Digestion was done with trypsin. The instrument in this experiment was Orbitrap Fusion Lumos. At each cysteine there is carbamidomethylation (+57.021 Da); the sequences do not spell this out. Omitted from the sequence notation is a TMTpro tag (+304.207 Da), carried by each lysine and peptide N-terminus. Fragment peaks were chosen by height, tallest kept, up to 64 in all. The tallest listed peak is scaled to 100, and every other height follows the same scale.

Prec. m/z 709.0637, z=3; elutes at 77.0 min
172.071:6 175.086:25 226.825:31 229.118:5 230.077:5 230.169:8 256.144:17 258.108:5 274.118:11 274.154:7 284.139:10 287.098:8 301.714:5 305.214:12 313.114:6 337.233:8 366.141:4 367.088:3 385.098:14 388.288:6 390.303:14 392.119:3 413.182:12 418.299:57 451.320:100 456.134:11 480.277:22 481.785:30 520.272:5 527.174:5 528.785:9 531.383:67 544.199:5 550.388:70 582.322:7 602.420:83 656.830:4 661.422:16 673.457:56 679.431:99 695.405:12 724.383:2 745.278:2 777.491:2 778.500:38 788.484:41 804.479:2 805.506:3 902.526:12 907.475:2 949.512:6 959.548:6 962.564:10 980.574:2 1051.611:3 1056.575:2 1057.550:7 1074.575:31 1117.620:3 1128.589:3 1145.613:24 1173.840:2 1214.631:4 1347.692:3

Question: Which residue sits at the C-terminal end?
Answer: Lysine (K)

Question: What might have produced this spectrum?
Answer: IIAADNGDAW[Oxidation]VEVK (strong, 90%)

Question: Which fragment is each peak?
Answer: y1 (451.32) | y2 (550.39) | y3 (679.43) | y4 (778.50) | y5 (980.57) | y6 (1051.61) | b1 (418.30) | b2 (531.38) | b3 (602.42) | b4 (673.46) | b5 (788.48) | b6 (902.53) | b7 (959.55) | b8 (1074.58) | b9 (1145.61) | b10 (1347.69) | y3-H2O (661.42) | y5-H2O (962.56) | y5-H2O++ (481.79) | b8-NH3 (1057.55) | b9-NH3 (1128.59) | a1 (390.30) | a9 (1117.62) | int NG (172.07) | int VE (229.12) | int DN (230.08) | int AAD (258.11) | int AW[Oxidation] (274.12) | int DNG (287.10) | tag ion (305.21)